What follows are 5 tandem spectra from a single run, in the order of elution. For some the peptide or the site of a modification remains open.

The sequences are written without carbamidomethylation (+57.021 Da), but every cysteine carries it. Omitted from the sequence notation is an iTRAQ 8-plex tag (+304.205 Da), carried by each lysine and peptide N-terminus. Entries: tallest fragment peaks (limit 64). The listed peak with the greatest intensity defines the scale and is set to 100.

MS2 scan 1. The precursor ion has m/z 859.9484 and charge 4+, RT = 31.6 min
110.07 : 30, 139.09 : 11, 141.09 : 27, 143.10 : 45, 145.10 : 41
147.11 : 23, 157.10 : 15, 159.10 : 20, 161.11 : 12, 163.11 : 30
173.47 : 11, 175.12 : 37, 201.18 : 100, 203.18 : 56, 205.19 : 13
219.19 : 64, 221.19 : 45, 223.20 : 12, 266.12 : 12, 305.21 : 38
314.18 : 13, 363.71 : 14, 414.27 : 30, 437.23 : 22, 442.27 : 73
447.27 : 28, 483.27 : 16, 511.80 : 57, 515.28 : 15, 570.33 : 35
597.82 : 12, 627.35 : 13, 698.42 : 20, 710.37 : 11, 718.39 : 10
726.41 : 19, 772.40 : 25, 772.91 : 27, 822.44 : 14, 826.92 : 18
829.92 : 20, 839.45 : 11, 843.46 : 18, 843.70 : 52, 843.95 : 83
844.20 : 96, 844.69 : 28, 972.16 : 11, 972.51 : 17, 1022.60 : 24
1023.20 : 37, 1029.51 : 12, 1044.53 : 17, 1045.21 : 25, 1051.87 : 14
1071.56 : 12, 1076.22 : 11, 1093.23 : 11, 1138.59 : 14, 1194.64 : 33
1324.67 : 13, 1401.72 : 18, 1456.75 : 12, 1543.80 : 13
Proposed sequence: HQGVM(+15.99)VGMGQKDSYVGDEAQSKR with an M+1 precursor, probability 95%
Fragment matches:
110.07 : 30 "imm(H)", 139.09 : 11 "unassigned", 141.09 : 27 "unassigned", 143.10 : 45 "unassigned", 145.10 : 41 "unassigned"
147.11 : 23 "unassigned", 157.10 : 15 "unassigned", 159.10 : 20 "unassigned", 161.11 : 12 "unassigned", 163.11 : 30 "unassigned"
173.47 : 11 "unassigned", 175.12 : 37 "y1", 201.18 : 100 "unassigned", 203.18 : 56 "unassigned", 205.19 : 13 "unassigned"
219.19 : 64 "unassigned", 221.19 : 45 "unassigned", 223.20 : 12 "unassigned", 266.12 : 12 "unassigned", 305.21 : 38 "unassigned"
314.18 : 13 "b3^2", 363.71 : 14 "b4^2", 414.27 : 30 "a1", 437.23 : 22 "b5^2", 442.27 : 73 "b1"
447.27 : 28 "y5^2", 483.27 : 16 "unassigned", 511.80 : 57 "y6^2", 515.28 : 15 "b7^2", 570.33 : 35 "b2"
597.82 : 12 "y8^2", 627.35 : 13 "b3", 698.42 : 20 "unassigned", 710.37 : 11 "unassigned", 718.39 : 10 "unassigned"
726.41 : 19 "b4", 772.40 : 25 "y11^2", 772.91 : 27 "y11^2 iso1", 822.44 : 14 "unassigned", 826.92 : 18 "unassigned"
829.92 : 20 "y12^2", 839.45 : 11 "unassigned", 843.46 : 18 "unassigned", 843.70 : 52 "prec-64^4", 843.95 : 83 "prec-64^4 iso1"
844.20 : 96 "prec-64^4 iso2", 844.69 : 28 "unassigned", 972.16 : 11 "unassigned", 972.51 : 17 "b6", 1022.60 : 24 "y6"
1023.20 : 37 "unassigned", 1029.51 : 12 "unassigned", 1044.53 : 17 "unassigned", 1045.21 : 25 "unassigned", 1051.87 : 14 "unassigned"
1071.56 : 12 "unassigned", 1076.22 : 11 "unassigned", 1093.23 : 11 "unassigned", 1138.59 : 14 "y15^2", 1194.64 : 33 "y8"
1324.67 : 13 "unassigned", 1401.72 : 18 "unassigned", 1456.75 : 12 "y10", 1543.80 : 13 "y11"

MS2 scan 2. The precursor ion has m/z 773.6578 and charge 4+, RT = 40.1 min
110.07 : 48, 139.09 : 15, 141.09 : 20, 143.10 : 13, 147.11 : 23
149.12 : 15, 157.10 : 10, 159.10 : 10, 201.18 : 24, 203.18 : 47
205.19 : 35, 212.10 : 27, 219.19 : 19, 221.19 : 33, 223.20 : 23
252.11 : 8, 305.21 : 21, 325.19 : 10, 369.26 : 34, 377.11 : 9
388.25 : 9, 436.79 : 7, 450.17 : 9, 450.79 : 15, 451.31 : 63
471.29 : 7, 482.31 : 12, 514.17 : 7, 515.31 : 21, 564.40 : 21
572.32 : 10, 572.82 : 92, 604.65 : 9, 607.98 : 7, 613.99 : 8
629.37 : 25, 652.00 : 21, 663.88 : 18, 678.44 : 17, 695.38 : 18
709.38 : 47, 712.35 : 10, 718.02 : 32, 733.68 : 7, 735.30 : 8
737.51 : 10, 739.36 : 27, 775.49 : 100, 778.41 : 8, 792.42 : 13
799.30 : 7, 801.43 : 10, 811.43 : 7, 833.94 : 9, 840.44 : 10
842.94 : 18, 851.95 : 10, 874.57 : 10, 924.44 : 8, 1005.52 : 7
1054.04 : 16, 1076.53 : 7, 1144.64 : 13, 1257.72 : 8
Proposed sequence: KYEDICPSTHNM(+15.99)DVPNIK with an M+2 precursor, probability 85%; else KYEDICPSTHN(+0.98)M(+15.99)DVPNIK with an M+1 precursor, probability 5%
Either deamidation, or the instrument picked a heavier isotope.
Fragment matches for the first candidate:
110.07 : 48 "imm(H)", 139.09 : 15 "unassigned", 141.09 : 20 "unassigned", 143.10 : 13 "unassigned", 147.11 : 23 "unassigned"
149.12 : 15 "unassigned", 157.10 : 10 "unassigned", 159.10 : 10 "unassigned", 201.18 : 24 "unassigned", 203.18 : 47 "unassigned"
205.19 : 35 "unassigned", 212.10 : 27 "int(PN)", 219.19 : 19 "unassigned", 221.19 : 33 "unassigned", 223.20 : 23 "unassigned"
252.11 : 8 "int(HN)", 305.21 : 21 "unassigned", 325.19 : 10 "unassigned", 369.26 : 34 "b1^2", 377.11 : 9 "int(NM(+15.99)D)"
388.25 : 9 "y4^2", 436.79 : 7 "unassigned", 450.17 : 9 "unassigned", 450.79 : 15 "b2^2", 451.31 : 63 "y1"
471.29 : 7 "unassigned", 482.31 : 12 "unassigned", 514.17 : 7 "int(HNM(+15.99)D)", 515.31 : 21 "b3^2", 564.40 : 21 "y2"
572.32 : 10 "unassigned", 572.82 : 92 "b4^2", 604.65 : 9 "unassigned", 607.98 : 7 "unassigned", 613.99 : 8 "b10^3"
629.37 : 25 "b5^2", 652.00 : 21 "b11^3", 663.88 : 18 "unassigned", 678.44 : 17 "y3", 695.38 : 18 "unassigned"
709.38 : 47 "b6^2", 712.35 : 10 "unassigned", 718.02 : 32 "unassigned", 733.68 : 7 "unassigned", 735.30 : 8 "unassigned"
737.51 : 10 "b1", 739.36 : 27 "b13^3", 775.49 : 100 "y4", 778.41 : 8 "unassigned", 792.42 : 13 "b8-18^2"
799.30 : 7 "unassigned", 801.43 : 10 "b8^2", 811.43 : 7 "unassigned", 833.94 : 9 "unassigned", 840.44 : 10 "unassigned"
842.94 : 18 "b9-18^2", 851.95 : 10 "b9^2", 874.57 : 10 "y5", 924.44 : 8 "unassigned", 1005.52 : 7 "unassigned"
1054.04 : 16 "unassigned", 1076.53 : 7 "unassigned", 1144.64 : 13 "b4", 1257.72 : 8 "b5"

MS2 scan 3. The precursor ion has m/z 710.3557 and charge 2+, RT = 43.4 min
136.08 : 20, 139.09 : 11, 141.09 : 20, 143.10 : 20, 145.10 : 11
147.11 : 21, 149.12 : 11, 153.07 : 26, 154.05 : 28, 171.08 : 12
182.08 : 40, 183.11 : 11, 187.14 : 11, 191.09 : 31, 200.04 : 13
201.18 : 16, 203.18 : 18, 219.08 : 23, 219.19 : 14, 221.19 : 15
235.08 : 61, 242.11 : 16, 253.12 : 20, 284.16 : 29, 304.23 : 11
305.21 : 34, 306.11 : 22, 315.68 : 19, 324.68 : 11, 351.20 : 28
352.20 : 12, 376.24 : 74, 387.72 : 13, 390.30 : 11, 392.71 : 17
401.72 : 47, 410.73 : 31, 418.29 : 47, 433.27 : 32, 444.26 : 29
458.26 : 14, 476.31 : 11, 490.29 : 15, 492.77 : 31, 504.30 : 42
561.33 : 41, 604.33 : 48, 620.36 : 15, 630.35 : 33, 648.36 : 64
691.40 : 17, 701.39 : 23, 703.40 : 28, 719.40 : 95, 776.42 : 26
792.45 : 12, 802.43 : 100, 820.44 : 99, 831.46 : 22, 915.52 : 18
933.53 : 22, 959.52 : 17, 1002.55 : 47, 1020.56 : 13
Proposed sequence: AGAGSATLSM(+15.99)AY, probability 99%
Fragment matches:
136.08 : 20 "imm(Y)", 139.09 : 11 "unassigned", 141.09 : 20 "unassigned", 143.10 : 20 "unassigned", 145.10 : 11 "unassigned"
147.11 : 21 "unassigned", 149.12 : 11 "unassigned", 153.07 : 26 "unassigned", 154.05 : 28 "unassigned", 171.08 : 12 "unassigned"
182.08 : 40 "y1", 183.11 : 11 "unassigned", 187.14 : 11 "unassigned", 191.09 : 31 "int(M(+15.99)A-28)", 200.04 : 13 "unassigned"
201.18 : 16 "unassigned", 203.18 : 18 "unassigned", 219.08 : 23 "int(M(+15.99)A)", 219.19 : 14 "unassigned", 221.19 : 15 "unassigned"
235.08 : 61 "int(SM(+15.99))", 242.11 : 16 "unassigned", 253.12 : 20 "y2", 284.16 : 29 "unassigned", 304.23 : 11 "unassigned"
305.21 : 34 "unassigned", 306.11 : 22 "int(SM(+15.99)A)", 315.68 : 19 "unassigned", 324.68 : 11 "unassigned", 351.20 : 28 "unassigned"
352.20 : 12 "unassigned", 376.24 : 74 "b1", 387.72 : 13 "unassigned", 390.30 : 11 "unassigned", 392.71 : 17 "unassigned"
401.72 : 47 "unassigned", 410.73 : 31 "unassigned", 418.29 : 47 "unassigned", 433.27 : 32 "b2", 444.26 : 29 "unassigned"
458.26 : 14 "unassigned", 476.31 : 11 "a3", 490.29 : 15 "unassigned", 492.77 : 31 "unassigned", 504.30 : 42 "b3"
561.33 : 41 "b4", 604.33 : 48 "unassigned", 620.36 : 15 "a5", 630.35 : 33 "b5-18", 648.36 : 64 "b5"
691.40 : 17 "a6", 701.39 : 23 "b6-18", 703.40 : 28 "unassigned", 719.40 : 95 "b6", 776.42 : 26 "unassigned"
792.45 : 12 "a7", 802.43 : 100 "b7-18", 820.44 : 99 "b7", 831.46 : 22 "unassigned", 915.52 : 18 "b8-18"
933.53 : 22 "b8", 959.52 : 17 "unassigned", 1002.55 : 47 "b9-18", 1020.56 : 13 "b9"

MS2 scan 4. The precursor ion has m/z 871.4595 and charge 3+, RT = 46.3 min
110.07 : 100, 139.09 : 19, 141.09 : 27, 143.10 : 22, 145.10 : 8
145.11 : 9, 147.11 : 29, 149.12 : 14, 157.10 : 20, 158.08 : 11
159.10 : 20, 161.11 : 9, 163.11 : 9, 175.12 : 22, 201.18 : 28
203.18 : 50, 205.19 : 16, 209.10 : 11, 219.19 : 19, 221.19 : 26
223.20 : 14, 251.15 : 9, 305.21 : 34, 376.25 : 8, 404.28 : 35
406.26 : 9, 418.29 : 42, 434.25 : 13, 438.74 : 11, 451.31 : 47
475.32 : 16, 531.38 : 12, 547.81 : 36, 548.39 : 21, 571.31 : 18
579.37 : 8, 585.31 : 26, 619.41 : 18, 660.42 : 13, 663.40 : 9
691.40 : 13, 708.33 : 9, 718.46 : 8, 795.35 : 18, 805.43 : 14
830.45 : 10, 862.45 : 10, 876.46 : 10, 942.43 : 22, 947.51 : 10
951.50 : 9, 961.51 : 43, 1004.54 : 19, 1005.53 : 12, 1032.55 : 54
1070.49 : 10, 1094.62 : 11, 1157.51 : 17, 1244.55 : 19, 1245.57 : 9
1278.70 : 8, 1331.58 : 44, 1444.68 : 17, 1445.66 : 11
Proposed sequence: VSAENAAGLSEPSPPSAYQK with an M+1 precursor, probability 98%
Fragment matches:
110.07 : 100 "unassigned", 139.09 : 19 "unassigned", 141.09 : 27 "unassigned", 143.10 : 22 "unassigned", 145.10 : 8 "unassigned"
145.11 : 9 "unassigned", 147.11 : 29 "unassigned", 149.12 : 14 "unassigned", 157.10 : 20 "unassigned", 158.08 : 11 "unassigned"
159.10 : 20 "unassigned", 161.11 : 9 "unassigned", 163.11 : 9 "unassigned", 175.12 : 22 "unassigned", 201.18 : 28 "unassigned"
203.18 : 50 "unassigned", 205.19 : 16 "unassigned", 209.10 : 11 "unassigned", 219.19 : 19 "unassigned", 221.19 : 26 "unassigned"
223.20 : 14 "unassigned", 251.15 : 9 "unassigned", 305.21 : 34 "unassigned", 376.25 : 8 "unassigned", 404.28 : 35 "b1"
406.26 : 9 "unassigned", 418.29 : 42 "unassigned", 434.25 : 13 "unassigned", 438.74 : 11 "unassigned", 451.31 : 47 "y1"
475.32 : 16 "unassigned", 531.38 : 12 "unassigned", 547.81 : 36 "y7^2", 548.39 : 21 "unassigned", 571.31 : 18 "unassigned"
579.37 : 8 "y2", 585.31 : 26 "unassigned", 619.41 : 18 "unassigned", 660.42 : 13 "unassigned", 663.40 : 9 "unassigned"
691.40 : 13 "b4", 708.33 : 9 "unassigned", 718.46 : 8 "unassigned", 795.35 : 18 "unassigned", 805.43 : 14 "b5"
830.45 : 10 "unassigned", 862.45 : 10 "unassigned", 876.46 : 10 "b6", 942.43 : 22 "unassigned", 947.51 : 10 "b7"
951.50 : 9 "unassigned", 961.51 : 43 "unassigned", 1004.54 : 19 "b8", 1005.53 : 12 "unassigned", 1032.55 : 54 "unassigned"
1070.49 : 10 "unassigned", 1094.62 : 11 "y7", 1157.51 : 17 "unassigned", 1244.55 : 19 "unassigned", 1245.57 : 9 "unassigned"
1278.70 : 8 "y9", 1331.58 : 44 "unassigned", 1444.68 : 17 "unassigned", 1445.66 : 11 "unassigned"

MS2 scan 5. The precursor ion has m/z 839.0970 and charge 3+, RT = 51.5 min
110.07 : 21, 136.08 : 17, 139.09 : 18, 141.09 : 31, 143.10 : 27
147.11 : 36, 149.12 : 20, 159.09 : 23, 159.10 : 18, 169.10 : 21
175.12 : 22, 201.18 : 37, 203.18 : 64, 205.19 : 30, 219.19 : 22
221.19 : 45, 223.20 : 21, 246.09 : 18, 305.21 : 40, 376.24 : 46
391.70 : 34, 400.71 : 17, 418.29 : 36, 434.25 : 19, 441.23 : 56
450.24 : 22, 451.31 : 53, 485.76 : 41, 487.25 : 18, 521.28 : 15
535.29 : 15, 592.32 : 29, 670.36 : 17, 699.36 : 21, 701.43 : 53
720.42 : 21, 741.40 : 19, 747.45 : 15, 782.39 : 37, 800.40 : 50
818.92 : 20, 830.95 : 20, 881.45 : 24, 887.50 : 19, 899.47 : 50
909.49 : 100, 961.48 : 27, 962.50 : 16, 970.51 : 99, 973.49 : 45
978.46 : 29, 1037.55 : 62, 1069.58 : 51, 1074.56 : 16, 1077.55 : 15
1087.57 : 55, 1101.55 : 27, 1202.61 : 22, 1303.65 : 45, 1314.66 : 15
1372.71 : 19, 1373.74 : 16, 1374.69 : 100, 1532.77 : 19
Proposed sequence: SGSYTVAVMNVGAPAAGM(+15.99)NAAVR with an M+1 precursor, probability 75%; else SGSYTVAVMNVGAP(+15.99)AAGMNAAVR with an M+1 precursor, probability 15%
The fragments leave the site open.
Fragment matches for the first candidate:
110.07 : 21 "unassigned", 136.08 : 17 "imm(Y)", 139.09 : 18 "unassigned", 141.09 : 31 "unassigned", 143.10 : 27 "unassigned"
147.11 : 36 "unassigned", 149.12 : 20 "unassigned", 159.09 : 23 "unassigned", 159.10 : 18 "unassigned", 169.10 : 21 "unassigned"
175.12 : 22 "y1", 201.18 : 37 "unassigned", 203.18 : 64 "unassigned", 205.19 : 30 "unassigned", 219.19 : 22 "unassigned"
221.19 : 45 "unassigned", 223.20 : 21 "unassigned", 246.09 : 18 "unassigned", 305.21 : 40 "unassigned", 376.24 : 46 "unassigned"
391.70 : 34 "unassigned", 400.71 : 17 "unassigned", 418.29 : 36 "unassigned", 434.25 : 19 "unassigned", 441.23 : 56 "unassigned"
450.24 : 22 "unassigned", 451.31 : 53 "unassigned", 485.76 : 41 "unassigned", 487.25 : 18 "y10^2", 521.28 : 15 "unassigned"
535.29 : 15 "unassigned", 592.32 : 29 "unassigned", 670.36 : 17 "y7-64", 699.36 : 21 "b4", 701.43 : 53 "unassigned"
720.42 : 21 "unassigned", 741.40 : 19 "unassigned", 747.45 : 15 "unassigned", 782.39 : 37 "b5-18", 800.40 : 50 "b5"
818.92 : 20 "unassigned", 830.95 : 20 "unassigned", 881.45 : 24 "b6-18", 887.50 : 19 "unassigned", 899.47 : 50 "b6"
909.49 : 100 "y10-64", 961.48 : 27 "unassigned", 962.50 : 16 "unassigned", 970.51 : 99 "b7", 973.49 : 45 "y10"
978.46 : 29 "unassigned", 1037.55 : 62 "y12-64", 1069.58 : 51 "b8", 1074.56 : 16 "unassigned", 1077.55 : 15 "unassigned"
1087.57 : 55 "unassigned", 1101.55 : 27 "y12", 1202.61 : 22 "unassigned", 1303.65 : 45 "unassigned", 1314.66 : 15 "b10"
1372.71 : 19 "unassigned", 1373.74 : 16 "unassigned", 1374.69 : 100 "unassigned", 1532.77 : 19 "unassigned"

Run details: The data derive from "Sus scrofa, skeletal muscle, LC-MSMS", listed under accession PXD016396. Sampled organism(s): Sus scrofa domesticus. enzyme=trypsin. Instrument: Orbitrap Fusion, HCD.